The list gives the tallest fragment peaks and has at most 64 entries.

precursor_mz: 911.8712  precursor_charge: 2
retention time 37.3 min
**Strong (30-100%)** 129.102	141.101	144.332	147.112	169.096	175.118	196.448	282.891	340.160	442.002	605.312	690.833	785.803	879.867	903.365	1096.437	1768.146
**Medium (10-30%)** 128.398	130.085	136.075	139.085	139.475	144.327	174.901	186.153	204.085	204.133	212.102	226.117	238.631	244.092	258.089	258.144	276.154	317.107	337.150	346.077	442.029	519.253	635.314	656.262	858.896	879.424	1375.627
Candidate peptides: {"PAGNSNDAGGM(ox)DDTDLEK": "90%"}
Modifications: oxidation on M11; Molecular formula: C70H111N21O34S; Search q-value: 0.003; Source protein: Vasodilator-stimulated phosphoprotein (vaspb, A0A671V2Q8); Order taken from the database: P1-A2, S5-D7, G9-D13, T14-L16
Matched peaks: 129.10 -> y1-H2O; 879.87 -> p-CH4SO^2; 169.10 -> b2; 141.10 -> a2; 147.11 -> y1; 605.31 -> y5; 340.16 -> b4; 1096.44 -> y10; 226.12 -> b3; 656.26 -> b7; 276.15 -> y2; 258.14 -> y2-H2O; 130.09 -> y1-NH3; 317.11 -> internal-SND; 244.09 -> internal-DAG

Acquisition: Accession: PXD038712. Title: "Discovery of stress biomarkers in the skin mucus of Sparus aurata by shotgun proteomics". This sample is of Sparus aurata origin. Sample details: material: skin mucus; treatment: hypoxia. Protein cleavage by trypsin. The instrument was Q Exactive.